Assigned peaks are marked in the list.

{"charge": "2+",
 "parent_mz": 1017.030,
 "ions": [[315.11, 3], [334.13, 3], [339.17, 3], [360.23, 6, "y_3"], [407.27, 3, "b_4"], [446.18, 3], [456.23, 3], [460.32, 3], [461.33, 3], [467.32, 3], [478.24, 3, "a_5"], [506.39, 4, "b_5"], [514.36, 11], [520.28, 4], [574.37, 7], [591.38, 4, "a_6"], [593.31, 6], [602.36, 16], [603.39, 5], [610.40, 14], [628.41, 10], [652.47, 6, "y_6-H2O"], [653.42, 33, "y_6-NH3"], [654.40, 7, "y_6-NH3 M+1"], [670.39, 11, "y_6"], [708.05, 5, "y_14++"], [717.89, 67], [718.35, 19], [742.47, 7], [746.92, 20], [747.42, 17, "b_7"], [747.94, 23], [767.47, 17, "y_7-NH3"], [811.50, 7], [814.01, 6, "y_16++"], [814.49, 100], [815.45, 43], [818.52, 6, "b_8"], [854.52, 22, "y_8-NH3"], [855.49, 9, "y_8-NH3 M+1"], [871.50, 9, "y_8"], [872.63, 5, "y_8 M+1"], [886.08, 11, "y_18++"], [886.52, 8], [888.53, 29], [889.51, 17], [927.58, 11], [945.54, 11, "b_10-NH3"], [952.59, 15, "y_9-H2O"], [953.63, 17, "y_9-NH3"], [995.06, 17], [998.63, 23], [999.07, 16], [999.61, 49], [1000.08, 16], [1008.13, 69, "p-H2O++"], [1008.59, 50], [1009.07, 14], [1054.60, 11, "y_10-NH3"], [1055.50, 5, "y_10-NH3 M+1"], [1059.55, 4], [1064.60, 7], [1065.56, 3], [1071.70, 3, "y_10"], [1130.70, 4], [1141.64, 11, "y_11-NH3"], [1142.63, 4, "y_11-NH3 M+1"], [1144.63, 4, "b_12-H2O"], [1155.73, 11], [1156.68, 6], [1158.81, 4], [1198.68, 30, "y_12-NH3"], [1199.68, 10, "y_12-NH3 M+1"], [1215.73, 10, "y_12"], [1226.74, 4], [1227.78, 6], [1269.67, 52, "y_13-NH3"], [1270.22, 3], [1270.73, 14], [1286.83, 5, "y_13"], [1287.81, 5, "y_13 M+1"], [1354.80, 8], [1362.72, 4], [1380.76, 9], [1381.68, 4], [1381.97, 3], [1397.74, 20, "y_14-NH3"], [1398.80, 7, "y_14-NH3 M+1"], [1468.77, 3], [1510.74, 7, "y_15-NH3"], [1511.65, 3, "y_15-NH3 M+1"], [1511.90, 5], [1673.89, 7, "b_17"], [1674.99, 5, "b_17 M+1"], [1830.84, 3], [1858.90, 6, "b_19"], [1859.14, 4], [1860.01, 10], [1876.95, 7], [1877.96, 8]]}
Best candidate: VYSGVLQAGSTVSNPGRGQR
How sure: almost certain, 99%
Mods: none
Share of listed intensity explained: 40%
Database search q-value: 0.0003
Precursor neutral mass: 2032.045 Da

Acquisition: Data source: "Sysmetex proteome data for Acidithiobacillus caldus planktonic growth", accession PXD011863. Sample species: Acidithiobacillus caldus. Sample details: material: planktonic cells. Proteins were digested with trypsin. The peptides were measured on LTQ Orbitrap Elite. MS2 resolution: low (0.5 m/z tolerance).